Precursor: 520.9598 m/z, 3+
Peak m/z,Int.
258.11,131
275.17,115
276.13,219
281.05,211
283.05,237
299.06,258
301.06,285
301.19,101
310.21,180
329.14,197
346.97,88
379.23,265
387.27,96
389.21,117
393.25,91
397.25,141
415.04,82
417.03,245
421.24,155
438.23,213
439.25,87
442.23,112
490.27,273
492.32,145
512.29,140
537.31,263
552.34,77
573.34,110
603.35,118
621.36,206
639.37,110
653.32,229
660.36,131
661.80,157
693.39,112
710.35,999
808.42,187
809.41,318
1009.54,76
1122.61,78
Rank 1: ELPVISIVGYTNAGK (confidence 99%)
Modified residues: none
Elemental formula: C71H117N17O22
Share of listed intensity explained: 43%
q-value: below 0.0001
Observed mass: 1559.858 Da
Residues the ladder does not order: E1-V4, A13-K15
Fragment ions: 710.35 [y7] | 809.41 [y8] | 490.27 [y5] | 653.32 [y6] | 621.36 [b6-H2O] | 310.21 [int LPV] | 421.24 [b4-H2O] | 397.25 [int PVIS] | 389.21 [y4] | 275.17 [y3] | 639.37 [b6] | 439.25 [b4] | 1122.61 [y11] | 552.34 [b5] | 1009.54 [y10]
Likely interfering peptide: DAAAIAEIDGVVSFGK, 3+, precursor 521.61. Ions: 258.11 [b3] | 329.14 [b4] | 438.23 [y4] | 442.23 [b5] | 537.31 [y5] | 693.39 [y7] | 808.42 [y8]

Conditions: Taxonomy: Myxococcus xanthus DK 1622. Experimental condition: strain: DK1622 background; material: cells. Digestion: trypsin. The measurements used Orbitrap Exploris 480 as the mass spectrometer and HCD for fragmentation.